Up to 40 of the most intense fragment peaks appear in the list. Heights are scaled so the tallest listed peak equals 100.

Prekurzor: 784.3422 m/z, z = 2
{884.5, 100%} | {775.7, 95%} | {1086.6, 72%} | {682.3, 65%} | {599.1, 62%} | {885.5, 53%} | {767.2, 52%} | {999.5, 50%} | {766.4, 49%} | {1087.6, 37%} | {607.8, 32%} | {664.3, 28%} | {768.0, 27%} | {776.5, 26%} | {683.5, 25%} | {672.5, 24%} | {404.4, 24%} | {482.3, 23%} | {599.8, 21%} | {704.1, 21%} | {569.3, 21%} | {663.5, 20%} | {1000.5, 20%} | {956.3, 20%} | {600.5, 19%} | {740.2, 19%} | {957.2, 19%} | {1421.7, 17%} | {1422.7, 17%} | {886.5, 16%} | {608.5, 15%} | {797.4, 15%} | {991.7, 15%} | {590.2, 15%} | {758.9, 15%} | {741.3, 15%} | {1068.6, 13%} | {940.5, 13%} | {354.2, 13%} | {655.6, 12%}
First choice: (-17.03)-QIEQSDSDYDKEK
Estimated confidence: confident
Mods: cyclisation to pyroglutamate on the N-terminus
Theoretical neutral mass: 1566.6686 Da
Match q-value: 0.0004
Observed mass: 1566.670 Da
Interpreted peaks:
{884.5, 100%} = y7 | {775.7, 95%} = precursor-H2O++ | {1086.6, 72%} = y9 | {682.3, 65%} = y5 | {599.1, 62%} = none | {885.5, 53%} = y7 M+1 | {767.2, 52%} = none | {999.5, 50%} = y8 | {766.4, 49%} = none | {1087.6, 37%} = y9 M+1 | {607.8, 32%} = y10++ | {664.3, 28%} = none | {768.0, 27%} = none | {776.5, 26%} = none | {683.5, 25%} = y5 M+1 | {672.5, 24%} = y11++ | {404.4, 24%} = y3 | {482.3, 23%} = b4 | {599.8, 21%} = none | {704.1, 21%} = none | {569.3, 21%} = b5 | {663.5, 20%} = y11-H2O++ | {1000.5, 20%} = y8 M+1 | {956.3, 20%} = none | {600.5, 19%} = none | {740.2, 19%} = none | {957.2, 19%} = none | {1421.7, 17%} = b12 | {1422.7, 17%} = b12 M+1 | {886.5, 16%} = none | {608.5, 15%} = none | {797.4, 15%} = y6 | {991.7, 15%} = none | {590.2, 15%} = none | {758.9, 15%} = none | {741.3, 15%} = none | {1068.6, 13%} = y9-H2O | {940.5, 13%} = none | {354.2, 13%} = b3 | {655.6, 12%} = none

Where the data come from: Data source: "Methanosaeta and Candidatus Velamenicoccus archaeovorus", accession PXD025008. Experimental condition: run type: fraction series; organism: Methanosaeta and Candidatus Velamenicoccus archaeovorus (enrichment culture); material: cells; medium: methanogenic medium with limonene as carbon source; fraction: gel slice 01. Protease: trypsin. Instrument: LTQ Orbitrap Velos, CID. Fragment m/z values are accurate only to about 0.5.